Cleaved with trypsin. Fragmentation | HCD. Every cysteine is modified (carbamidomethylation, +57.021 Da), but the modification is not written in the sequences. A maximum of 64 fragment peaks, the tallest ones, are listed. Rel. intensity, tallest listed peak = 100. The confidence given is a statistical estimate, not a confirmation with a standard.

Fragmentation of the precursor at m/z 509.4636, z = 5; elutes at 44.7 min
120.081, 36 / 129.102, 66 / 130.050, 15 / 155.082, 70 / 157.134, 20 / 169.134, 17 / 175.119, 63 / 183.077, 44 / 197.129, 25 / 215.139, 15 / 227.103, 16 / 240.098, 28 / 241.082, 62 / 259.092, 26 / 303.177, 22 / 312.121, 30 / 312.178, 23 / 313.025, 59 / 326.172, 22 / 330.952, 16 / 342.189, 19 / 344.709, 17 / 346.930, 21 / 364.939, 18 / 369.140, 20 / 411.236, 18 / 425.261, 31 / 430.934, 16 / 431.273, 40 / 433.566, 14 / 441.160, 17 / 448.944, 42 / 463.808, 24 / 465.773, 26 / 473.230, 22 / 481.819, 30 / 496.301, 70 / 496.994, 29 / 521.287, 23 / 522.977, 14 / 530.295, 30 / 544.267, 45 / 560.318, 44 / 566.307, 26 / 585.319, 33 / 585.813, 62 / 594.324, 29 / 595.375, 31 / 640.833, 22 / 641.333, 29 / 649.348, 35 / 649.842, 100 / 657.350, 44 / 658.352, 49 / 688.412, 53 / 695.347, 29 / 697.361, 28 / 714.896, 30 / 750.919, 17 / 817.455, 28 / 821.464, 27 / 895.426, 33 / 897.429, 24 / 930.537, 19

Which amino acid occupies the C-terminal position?
R (arginine).

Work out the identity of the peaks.
y1 = 175.12 | y2 = 303.18 | y3 = 431.27 | y4 = 560.32 | y5 = 688.41 | y5^2 = 344.71 | y6 = 817.46 | y7 = 930.54 | y7^2 = 465.77 | y8^2 = 530.30 | y9^2 = 594.32 | y10^2 = 658.35 | y11^2 = 714.90 | y8-H2O^2 = 521.29 | y9-H2O^2 = 585.32 | y9-NH3^2 = 585.81 | y10-H2O^2 = 649.35 | y10-NH3^2 = 649.84 | b2-H2O = 183.08 | b3-H2O = 312.12 | b4-H2O = 441.16 | b8-H2O = 895.43 | internal-EE-H2O = 241.08 | internal-EE = 259.09 | internal-ARN = 342.19 | internal-ARNM = 473.23

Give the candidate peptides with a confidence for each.
1. EAEELARNMAIQQELEKEKQR: high